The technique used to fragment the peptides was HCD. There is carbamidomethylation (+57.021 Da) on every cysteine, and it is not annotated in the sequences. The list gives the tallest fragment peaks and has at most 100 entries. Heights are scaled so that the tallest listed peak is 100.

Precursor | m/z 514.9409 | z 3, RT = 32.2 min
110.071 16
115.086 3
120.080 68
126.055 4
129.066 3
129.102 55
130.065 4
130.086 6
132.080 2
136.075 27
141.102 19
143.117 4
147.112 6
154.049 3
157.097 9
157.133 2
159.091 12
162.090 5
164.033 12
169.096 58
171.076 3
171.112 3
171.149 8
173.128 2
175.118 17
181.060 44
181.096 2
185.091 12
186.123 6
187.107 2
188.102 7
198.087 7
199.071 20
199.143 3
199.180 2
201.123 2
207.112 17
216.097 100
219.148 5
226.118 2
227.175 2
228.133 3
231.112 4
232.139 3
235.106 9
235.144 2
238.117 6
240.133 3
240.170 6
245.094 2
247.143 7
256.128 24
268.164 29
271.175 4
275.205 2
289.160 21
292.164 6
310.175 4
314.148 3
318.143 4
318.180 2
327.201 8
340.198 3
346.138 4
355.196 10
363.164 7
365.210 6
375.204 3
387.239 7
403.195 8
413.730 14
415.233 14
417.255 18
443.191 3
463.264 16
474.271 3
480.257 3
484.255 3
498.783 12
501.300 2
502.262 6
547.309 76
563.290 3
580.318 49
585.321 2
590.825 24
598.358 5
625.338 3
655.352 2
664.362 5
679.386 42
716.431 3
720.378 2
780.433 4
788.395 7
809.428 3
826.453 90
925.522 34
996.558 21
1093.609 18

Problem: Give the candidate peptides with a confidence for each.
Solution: SQFSPAVFVYKGGR - 0.99

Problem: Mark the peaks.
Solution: 175.12 is y1, 232.14 is y2, 289.16 is y3, 417.26 is y4, 580.32 is y5, 679.39 is y6, 340.20 is y6++, 826.45 is y7, 413.73 is y7++, 925.52 is y8, 463.26 is y8++, 996.56 is y9, 498.78 is y9++, 1093.61 is y10, 547.31 is y10++, 590.83 is y11++, 664.36 is y12++, 216.10 is b2, 363.16 is b3, 563.29 is y5-NH3, 809.43 is y7-NH3, 655.35 is y12-H2O++, 198.09 is b2-H2O, 199.07 is b2-NH3, 346.14 is b3-NH3, 188.10 is a2, 141.10 is internal-PA-CO, 143.12 is internal-AV-CO, 157.10 is internal-SP-CO, 169.10 is internal-PA, 171.11 is internal-AV, 185.09 is internal-SP, 186.12 is internal-KG, 207.11 is internal-FS-CO, 219.15 is internal-VF-CO, 235.11 is internal-FS, 238.12 is internal-SPA-H2O, 247.14 is internal-VF, 256.13 is internal-SPA, 268.16 is internal-PAV, 292.16 is internal-YK, 318.18 is internal-AVF, 355.20 is internal-SPAV, 403.20 is internal-FSPA, 415.23 is internal-PAVF, 120.08 is imm(F), 136.08 is imm(Y)

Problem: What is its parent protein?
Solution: Butyrophilin subfamily 2 member A1 (BTN2A1, Q7KYR7), residues 69 to 82 (not unique: other genes encoding it, 2).

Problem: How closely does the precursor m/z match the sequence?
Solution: Taking 514.9403 as the calculated m/z, the error equals +1.2 ppm.

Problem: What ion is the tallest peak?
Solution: m/z 216.097, ion b2, the first 2 residues (SQ), charge 1+.

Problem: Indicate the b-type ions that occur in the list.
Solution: b2 and b3.